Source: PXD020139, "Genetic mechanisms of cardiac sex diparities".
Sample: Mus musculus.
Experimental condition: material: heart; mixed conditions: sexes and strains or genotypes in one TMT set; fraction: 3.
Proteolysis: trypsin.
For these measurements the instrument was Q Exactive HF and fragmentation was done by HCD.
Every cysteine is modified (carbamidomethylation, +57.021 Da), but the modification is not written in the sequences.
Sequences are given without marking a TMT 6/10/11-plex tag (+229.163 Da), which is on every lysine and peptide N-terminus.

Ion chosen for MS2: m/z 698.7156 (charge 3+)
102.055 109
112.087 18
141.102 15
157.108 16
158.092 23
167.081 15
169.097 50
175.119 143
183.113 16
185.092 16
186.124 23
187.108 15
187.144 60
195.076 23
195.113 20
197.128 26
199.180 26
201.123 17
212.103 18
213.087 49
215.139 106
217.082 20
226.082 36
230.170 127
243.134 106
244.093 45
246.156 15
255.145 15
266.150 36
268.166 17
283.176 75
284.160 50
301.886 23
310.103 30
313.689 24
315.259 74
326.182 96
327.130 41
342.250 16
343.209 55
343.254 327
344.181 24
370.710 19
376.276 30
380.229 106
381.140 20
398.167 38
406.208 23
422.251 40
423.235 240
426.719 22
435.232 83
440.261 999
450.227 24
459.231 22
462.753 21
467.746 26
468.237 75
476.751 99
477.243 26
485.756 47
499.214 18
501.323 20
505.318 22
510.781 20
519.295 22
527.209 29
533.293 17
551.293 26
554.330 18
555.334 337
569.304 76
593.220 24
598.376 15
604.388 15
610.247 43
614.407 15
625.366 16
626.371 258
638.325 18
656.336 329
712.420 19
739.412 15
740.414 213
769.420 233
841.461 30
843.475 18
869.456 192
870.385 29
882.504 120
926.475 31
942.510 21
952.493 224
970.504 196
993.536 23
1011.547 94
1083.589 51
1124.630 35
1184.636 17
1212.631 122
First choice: LPN[Deamidated]ANETLELLSEPPAR - almost certain
PTMs: deamidation on N3 | Formula: C89[13C]4H153N22[15N]O31 | Mass error: +2.0 ppm | Matched intensity: 80% | Backbone bonds with an ion: 15 of 16 | Protein: Titin (Ttn, A2ASS6) | Neutral mass: 2093.125 Da
Fragment ions:
| m/z | ion |
|---|---|
| 440.261 | y4 |
| 555.334 | b3 |
| 656.336 | y6 |
| 343.254 | b1 |
| 626.371 | b4 |
| 423.235 | y4-NH3 |
| 769.420 | y7 |
| 952.493 | b7-H2O |
| 740.414 | b5 |
| 970.504 | b7 |
| 869.456 | b6 |
| 175.119 | y1 |
| 230.170 | tag ion |
| 1212.631 | b9 |
| 882.504 | y8 |
| 102.055 | imm(E) |
| 215.139 | int(TL) |
| 243.134 | int(LE) |
| 326.182 | y3-NH3 |
| 1011.547 | y9 |
| 569.304 | y5 |
| 315.259 | a1 |
| 187.144 | int(TL-CO) |
| 343.209 | y3 |
| 1083.589 | b8 |
| 169.097 | int(PA) |
| 213.087 | int(PN[Deamidated]) |
| 244.093 | int(NE) |
| 422.251 | y4-H2O |
| 398.167 | int(PN[Deamidated]AN) |
| 266.150 | int(PPA) |
| 226.082 | int(NE-H2O) |
| 1124.630 | y10 |
| 841.461 | a6 |
| 527.209 | int(PN[Deamidated]ANE) |
| 551.293 | y5-H2O |
| 197.128 | int(TL-H2O) |
| 344.181 | int(ETL) |
| 158.092 | y1-NH3 |
| 993.536 | y9-H2O |
| 942.510 | a7 |
| 195.113 | int(PP) |
| 217.082 | int(SE) |
| 712.420 | a5 |
| 638.325 | y6-H2O |
| 112.087 | imm(R-NH3) |
| 1184.636 | a9 |
| 201.123 | int(LS) |
| 157.108 | y1-H2O |
| 185.092 | int(PN[Deamidated]-CO) |
| 183.113 | int(LS-H2O) |
| 246.156 | y2 |
| 141.102 | int(PA-CO) |
| 598.376 | a4 |